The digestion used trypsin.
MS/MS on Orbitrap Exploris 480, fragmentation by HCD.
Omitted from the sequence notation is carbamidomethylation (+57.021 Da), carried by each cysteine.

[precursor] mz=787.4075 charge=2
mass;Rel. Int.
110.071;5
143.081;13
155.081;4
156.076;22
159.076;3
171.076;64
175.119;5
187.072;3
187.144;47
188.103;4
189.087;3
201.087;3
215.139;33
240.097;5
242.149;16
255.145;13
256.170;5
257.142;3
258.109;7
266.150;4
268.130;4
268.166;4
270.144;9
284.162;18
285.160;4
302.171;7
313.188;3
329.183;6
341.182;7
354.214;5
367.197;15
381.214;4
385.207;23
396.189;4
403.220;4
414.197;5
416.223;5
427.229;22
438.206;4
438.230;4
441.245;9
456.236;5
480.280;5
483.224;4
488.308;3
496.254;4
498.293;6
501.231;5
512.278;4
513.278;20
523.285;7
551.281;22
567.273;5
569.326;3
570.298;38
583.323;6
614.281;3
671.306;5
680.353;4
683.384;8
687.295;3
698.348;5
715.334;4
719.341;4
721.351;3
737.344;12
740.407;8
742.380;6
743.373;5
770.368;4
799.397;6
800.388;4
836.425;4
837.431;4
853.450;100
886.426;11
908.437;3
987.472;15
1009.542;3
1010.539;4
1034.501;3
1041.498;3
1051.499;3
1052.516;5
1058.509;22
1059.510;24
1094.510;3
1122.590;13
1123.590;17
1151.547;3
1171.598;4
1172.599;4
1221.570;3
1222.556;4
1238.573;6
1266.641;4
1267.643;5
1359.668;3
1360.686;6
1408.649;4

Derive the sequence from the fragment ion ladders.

With a charge of 2+, the precursor at m/z 787.4075 amounts to 1572.800 Da as a neutral molecule.

y fragments, read from the C-terminus, starting with one water and one proton (19.018):
y1 156.076: +137.058 = H
y2 255.145: +99.069 = V
y3 354.214: +99.069 = V
y4 441.245: +87.031 = S
y5 512.278: +71.033 = A
y6 583.323: +71.045 = A
y7 698.348: +115.025 = D
y8 799.397: +101.049 = T
y9 886.426: +87.029 = S
y10 987.472: +101.046 = T
y11 1058.509: +71.037 = A
y12 1171.598: +113.089 = L/I
y14 1359.668: +188.070 = perhaps G + M, or S + T (order unknown)
Difference between MH+ and the last y ion: 214.14 = perhaps L/I + T (order unknown)

b ladder, starting at 1.007 for a proton, read from the N-terminus:
b2 215.139: +214.132 = perhaps L/I + T (order unknown)
b3 302.171: +87.032 = S
b4 403.220: +101.049 = T

From these steps alone: <214.132>STLATSTDAASVVH. Any L could be I.

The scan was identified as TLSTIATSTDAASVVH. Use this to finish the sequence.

TL weighs 214.132, for the gap of 214.132.
The whole peptide comes to 1572.800 Da, against 1572.800 measured.

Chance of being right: 0.99
Peak identities:
156.076,y1
255.145,y2
354.214,y3
441.245,y4
512.278,y5
583.323,y6
698.348,y7
799.397,y8
886.426,y9
987.472,y10
1058.509,y11
1171.598,y12
1359.668,y14
215.139,b2
302.171,b3
403.220,b4
284.162,b3-H2O
385.207,b4-H2O
498.293,b5-H2O
569.326,b6-H2O
187.144,a2
258.109,int DAA
329.183,int AASV
110.071,imm. H
1059.510,y11 13C
1172.599,y12 13C